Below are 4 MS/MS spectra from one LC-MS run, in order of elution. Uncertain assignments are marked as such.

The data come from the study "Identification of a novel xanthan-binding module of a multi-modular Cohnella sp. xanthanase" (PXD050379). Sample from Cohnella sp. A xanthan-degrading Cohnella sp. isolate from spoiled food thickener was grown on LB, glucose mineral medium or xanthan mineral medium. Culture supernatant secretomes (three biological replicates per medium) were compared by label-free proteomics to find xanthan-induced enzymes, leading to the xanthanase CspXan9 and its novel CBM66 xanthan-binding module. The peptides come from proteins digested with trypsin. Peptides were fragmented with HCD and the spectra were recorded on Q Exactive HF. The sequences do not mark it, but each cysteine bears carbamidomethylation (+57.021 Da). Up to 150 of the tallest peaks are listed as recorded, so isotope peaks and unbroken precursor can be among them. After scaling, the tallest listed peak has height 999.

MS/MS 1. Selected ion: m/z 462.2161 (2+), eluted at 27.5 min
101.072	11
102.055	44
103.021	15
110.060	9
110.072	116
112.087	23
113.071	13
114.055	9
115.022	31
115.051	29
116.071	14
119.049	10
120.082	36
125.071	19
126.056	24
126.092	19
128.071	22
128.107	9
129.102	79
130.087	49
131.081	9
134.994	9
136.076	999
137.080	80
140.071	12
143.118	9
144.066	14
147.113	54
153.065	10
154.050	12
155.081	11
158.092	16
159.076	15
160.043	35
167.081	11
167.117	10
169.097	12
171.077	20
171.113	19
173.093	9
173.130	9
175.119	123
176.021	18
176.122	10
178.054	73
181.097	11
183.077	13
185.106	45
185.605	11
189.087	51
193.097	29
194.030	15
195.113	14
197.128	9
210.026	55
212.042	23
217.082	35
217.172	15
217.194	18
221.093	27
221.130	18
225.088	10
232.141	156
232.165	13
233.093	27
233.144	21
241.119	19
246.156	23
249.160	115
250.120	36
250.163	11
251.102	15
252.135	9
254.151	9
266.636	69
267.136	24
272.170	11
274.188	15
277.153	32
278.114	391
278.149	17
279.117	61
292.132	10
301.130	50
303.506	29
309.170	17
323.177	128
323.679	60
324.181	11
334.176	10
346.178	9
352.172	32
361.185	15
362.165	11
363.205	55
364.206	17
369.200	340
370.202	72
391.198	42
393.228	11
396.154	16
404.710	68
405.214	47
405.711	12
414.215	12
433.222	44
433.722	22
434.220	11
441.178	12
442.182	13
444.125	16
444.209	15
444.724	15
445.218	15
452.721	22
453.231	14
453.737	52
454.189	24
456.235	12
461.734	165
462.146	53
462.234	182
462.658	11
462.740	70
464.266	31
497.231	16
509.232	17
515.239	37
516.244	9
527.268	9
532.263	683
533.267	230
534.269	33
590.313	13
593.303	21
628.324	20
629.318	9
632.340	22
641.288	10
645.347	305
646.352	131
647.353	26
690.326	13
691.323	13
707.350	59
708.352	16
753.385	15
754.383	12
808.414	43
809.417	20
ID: SENEAFAR - good
Modifications: none
Theoretical neutral mass: 922.4145 Da
Matched intensity: 7%
Cleavages seen: 6 of 7
Protein match: Anti-sigma F factor (spoIIAB, A0ABT6TFS2)
Annotated peaks: imm E 102.055 | imm R-NH3 112.087 | imm F 120.082 | y1-NH3 158.092 | y1 175.119 | y1 isotope 176.122 | a2 189.087 | b2 217.082 | y2 246.156 | y3 393.228 | y4 464.266 | y5 593.303 | y6-NH3 690.326 | y6 707.350 | y6 isotope 708.352

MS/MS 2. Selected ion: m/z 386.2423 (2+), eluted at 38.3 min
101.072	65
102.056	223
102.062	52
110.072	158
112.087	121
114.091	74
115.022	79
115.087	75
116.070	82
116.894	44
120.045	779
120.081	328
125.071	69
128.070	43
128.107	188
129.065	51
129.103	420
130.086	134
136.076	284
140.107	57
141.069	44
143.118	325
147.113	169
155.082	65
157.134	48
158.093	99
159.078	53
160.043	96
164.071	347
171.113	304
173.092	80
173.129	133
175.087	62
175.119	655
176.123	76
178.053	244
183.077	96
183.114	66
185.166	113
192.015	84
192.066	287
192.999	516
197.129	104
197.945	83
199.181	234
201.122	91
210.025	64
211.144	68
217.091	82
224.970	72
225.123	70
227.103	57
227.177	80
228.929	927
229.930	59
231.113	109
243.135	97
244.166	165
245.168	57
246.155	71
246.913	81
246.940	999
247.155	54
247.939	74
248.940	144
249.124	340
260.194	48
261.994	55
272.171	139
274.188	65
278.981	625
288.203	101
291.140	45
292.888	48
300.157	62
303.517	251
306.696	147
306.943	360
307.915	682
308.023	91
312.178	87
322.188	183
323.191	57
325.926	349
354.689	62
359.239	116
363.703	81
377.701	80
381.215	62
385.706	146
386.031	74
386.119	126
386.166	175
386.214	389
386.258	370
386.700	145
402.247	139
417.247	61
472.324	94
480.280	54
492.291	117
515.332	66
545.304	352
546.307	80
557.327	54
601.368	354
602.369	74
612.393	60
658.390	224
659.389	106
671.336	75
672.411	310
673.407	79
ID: LGELALR - tentative / IGELAIR - tentative
Annotated peaks for the leading candidate: imm E 102.056 | imm R-NH3 112.087 | a2 143.118 | y1-NH3 158.093 | b2 171.113 | y1 175.119 | y1 isotope 176.123 | y2 288.203 | b3 300.157 | y3 359.239 | y4 472.324 | y5 601.368 | y5 isotope 602.369 | y6 658.390 | y6 isotope 659.389

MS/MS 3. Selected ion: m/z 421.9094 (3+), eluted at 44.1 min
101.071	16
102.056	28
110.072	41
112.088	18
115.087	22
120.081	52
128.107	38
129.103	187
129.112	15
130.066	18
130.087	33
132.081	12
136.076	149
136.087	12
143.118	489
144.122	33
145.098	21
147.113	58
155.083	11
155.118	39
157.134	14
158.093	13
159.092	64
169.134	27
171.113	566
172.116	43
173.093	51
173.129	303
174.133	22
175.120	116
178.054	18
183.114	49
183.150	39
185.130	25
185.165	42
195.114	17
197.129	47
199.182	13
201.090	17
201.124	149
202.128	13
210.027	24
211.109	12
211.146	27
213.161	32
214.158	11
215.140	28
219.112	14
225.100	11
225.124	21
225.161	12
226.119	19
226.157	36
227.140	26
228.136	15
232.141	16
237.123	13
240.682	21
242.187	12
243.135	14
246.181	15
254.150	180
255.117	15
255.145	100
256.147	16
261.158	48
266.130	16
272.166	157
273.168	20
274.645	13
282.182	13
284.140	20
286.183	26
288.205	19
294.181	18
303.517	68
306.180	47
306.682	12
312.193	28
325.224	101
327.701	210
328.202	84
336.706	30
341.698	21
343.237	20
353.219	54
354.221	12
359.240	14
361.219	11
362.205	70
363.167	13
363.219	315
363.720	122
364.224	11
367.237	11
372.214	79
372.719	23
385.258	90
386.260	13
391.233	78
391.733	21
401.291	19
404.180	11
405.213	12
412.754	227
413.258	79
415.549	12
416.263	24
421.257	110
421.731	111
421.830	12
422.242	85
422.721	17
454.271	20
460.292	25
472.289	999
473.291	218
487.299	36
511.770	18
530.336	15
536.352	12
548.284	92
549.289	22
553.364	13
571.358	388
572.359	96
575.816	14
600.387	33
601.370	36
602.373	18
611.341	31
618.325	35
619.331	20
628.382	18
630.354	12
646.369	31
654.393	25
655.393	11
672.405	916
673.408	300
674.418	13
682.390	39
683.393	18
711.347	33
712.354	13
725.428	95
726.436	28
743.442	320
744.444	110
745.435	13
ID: LKPLTYWTNK - good
Modifications: none
Theoretical neutral mass: 1262.7023 Da
Matched intensity: 9%
Cleavages seen: 7 of 9
Annotated peaks: y1-H2O 129.103 | y1-NH3 130.087 | imm Y 136.076 | y1 147.113 | imm W 159.092 | y3-NH3++ 173.093 | b2-NH3 225.161 | b2 242.187 | y2 261.158 | y4-NH3++ 266.130 | y4++ 274.645 | y3 362.205 | y8++ 511.770 | y4 548.284 | y4 isotope 549.289 | y9++ 575.816 | y5 711.347 | y5 isotope 712.354

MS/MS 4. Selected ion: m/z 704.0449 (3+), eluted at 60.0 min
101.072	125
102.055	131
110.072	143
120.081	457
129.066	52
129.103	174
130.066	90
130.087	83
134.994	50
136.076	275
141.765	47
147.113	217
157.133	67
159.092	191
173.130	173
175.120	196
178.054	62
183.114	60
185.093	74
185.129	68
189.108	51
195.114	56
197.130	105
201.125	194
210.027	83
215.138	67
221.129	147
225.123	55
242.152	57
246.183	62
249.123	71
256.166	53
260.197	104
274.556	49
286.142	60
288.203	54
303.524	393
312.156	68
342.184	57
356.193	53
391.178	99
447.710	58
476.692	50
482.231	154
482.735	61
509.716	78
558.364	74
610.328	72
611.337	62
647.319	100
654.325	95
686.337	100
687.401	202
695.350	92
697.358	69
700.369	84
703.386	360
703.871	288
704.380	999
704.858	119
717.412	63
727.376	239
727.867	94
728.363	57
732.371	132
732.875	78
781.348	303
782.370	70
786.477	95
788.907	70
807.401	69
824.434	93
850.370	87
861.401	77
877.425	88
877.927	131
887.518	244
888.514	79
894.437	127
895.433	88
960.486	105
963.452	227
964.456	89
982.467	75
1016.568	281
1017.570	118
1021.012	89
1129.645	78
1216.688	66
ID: TEHGDIQISIETVENLALK - firm
Modifications: none
Theoretical neutral mass: 2109.0954 Da
Matched intensity: 31%
Cleavages seen: 10 of 18
Protein match: Alkaline shock response membrane anchor protein AmaP (amaP, A0ABT6TEV5)
Annotated peaks: imm Q 101.072 | imm E 102.055 | imm H 110.072 | y1-H2O 129.103 | y1-NH3 130.087 | y1 147.113 | y2 260.197 | int. GDI 286.142 | b7++ 391.178 | b9-H2O++ 482.231 | b9-H2O++ isotope 482.735 | y5 558.364 | y6 687.401 | b7 781.348 | y7 786.477 | y8 887.518 | y8 isotope 888.514 | b8 894.437 | b8 isotope 895.433 | b9-H2O 963.452 | b9-H2O isotope 964.456 | y9 1016.568 | y9 isotope 1017.570 | y10 1129.645 | y11 1216.688